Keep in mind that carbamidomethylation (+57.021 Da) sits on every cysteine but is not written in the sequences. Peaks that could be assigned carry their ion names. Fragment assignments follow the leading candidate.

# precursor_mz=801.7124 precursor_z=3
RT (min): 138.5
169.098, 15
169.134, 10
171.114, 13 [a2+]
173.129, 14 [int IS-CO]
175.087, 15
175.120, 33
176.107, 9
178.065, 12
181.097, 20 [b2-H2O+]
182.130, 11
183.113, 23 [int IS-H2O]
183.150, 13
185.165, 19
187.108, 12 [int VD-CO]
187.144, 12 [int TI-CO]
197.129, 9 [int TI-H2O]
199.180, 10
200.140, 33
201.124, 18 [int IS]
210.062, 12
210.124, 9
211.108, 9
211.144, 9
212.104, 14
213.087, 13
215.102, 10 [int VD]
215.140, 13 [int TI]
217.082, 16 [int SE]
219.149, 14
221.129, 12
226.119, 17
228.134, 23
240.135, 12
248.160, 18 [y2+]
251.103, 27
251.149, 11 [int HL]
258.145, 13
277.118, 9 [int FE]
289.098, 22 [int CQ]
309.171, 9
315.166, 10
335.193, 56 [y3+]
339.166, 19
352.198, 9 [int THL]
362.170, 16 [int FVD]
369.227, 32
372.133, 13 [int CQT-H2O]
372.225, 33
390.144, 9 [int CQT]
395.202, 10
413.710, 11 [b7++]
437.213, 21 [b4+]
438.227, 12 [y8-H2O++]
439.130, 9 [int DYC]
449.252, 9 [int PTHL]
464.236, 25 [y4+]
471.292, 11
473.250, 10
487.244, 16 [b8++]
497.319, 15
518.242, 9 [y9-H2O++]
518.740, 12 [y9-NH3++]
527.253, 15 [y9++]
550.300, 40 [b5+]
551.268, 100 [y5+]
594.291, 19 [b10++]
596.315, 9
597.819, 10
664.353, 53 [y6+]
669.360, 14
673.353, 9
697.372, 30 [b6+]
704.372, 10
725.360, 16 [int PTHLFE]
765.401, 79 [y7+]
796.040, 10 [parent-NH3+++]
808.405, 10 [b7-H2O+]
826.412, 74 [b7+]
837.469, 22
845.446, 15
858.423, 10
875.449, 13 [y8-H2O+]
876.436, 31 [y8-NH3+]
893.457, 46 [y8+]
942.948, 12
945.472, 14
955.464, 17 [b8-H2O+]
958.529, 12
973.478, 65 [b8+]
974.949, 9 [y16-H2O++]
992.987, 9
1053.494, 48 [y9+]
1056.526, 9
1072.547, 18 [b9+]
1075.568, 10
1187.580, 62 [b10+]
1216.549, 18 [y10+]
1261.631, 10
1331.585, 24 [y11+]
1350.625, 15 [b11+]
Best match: TPTHLFEFVDYCQTISESTK (99%)
Molecular formula: C107H159N25O36S
Theoretical neutral mass: 2402.1100 Da
Explained intensity: 65%
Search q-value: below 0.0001
Measured neutral mass: 2402.115 Da

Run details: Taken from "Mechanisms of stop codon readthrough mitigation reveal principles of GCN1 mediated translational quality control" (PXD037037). The study's record names Caenorhabditis elegans and Homo sapiens. Protease: trypsin. Precursors were fragmented using HCD; instrument: Q Exactive HF.